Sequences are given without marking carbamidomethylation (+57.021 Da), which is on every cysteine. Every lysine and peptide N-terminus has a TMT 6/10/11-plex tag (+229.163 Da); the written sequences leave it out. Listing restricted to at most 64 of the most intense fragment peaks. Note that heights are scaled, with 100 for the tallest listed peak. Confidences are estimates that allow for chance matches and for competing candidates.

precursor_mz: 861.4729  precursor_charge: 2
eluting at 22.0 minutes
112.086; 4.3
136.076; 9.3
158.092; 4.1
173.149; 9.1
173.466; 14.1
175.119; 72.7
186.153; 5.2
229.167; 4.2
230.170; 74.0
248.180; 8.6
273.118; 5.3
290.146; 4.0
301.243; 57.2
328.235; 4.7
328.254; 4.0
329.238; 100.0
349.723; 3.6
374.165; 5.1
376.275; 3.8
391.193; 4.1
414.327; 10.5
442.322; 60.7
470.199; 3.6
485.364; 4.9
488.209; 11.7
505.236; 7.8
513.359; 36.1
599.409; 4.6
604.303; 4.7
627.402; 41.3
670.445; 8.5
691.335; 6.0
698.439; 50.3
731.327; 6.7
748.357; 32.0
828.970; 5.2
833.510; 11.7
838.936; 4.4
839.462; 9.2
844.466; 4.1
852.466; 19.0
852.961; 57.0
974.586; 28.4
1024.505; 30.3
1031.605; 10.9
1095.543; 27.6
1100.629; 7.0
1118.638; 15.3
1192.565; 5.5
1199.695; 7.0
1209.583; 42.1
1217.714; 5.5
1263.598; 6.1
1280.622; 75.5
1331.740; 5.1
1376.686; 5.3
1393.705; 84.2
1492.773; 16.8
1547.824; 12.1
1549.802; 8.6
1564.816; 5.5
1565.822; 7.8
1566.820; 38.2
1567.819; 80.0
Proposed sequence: VIANAYIGSVNTDR
Est. probability: 0.99
Modified residues: only the fixed ones | Formula: C72[13C]4H125N20[15N]O24 | Bond coverage: 12 of 13 | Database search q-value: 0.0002 | Source protein: Peptide hydrolase (CTHT_0046490, G0S9N1) | Location: 296-309 | Species: Chaetomium thermophilum | Measured neutral mass: 1720.931 Da
Annotation: b1 (329.238); y13 (1393.705); y12 (1280.622); tag ion (230.170); y1 (175.119); b2 (442.322); a1 (301.243); precursor-NH3++ (852.961); b5 (698.439); y11 (1209.583); b4 (627.402); b3 (513.359); y7 (748.357); y9 (1024.505); b7 (974.586); y10 (1095.543); precursor-H2O++ (852.466); b9 (1118.638); b13 (1547.824); y4-NH3 (488.209); b8 (1031.605); a2 (414.327); Imm-Y (136.076); a5 (670.445); y4 (505.236); b10-H2O (1199.695); b9-H2O (1100.629); y7-NH3 (731.327); y12-NH3 (1263.598); y6 (691.335); b10 (1217.714); y11-NH3 (1192.565); y2-NH3 (273.118); y13-NH3 (1376.686); y3-NH3 (374.165); b11 (1331.740); a3 (485.364); y5 (604.303); a4 (599.409); Imm-R-NH3 (112.086); y3 (391.193); y1-NH3 (158.092); y2 (290.146)

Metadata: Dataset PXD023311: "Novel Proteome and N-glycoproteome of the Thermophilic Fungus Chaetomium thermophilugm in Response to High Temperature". Species of origin: Thermochaetoides thermophila. The sample: strain: CGMCC 3.17990; material: mycelium; medium: CCM medium; time: 3 days growth; temperature: 30, 50 and 55 °C mixed in one TMT set; fraction: 15. Digestion enzyme: trypsin. Spectra were acquired by HCD fragmentation; the instrument was Q Exactive Plus.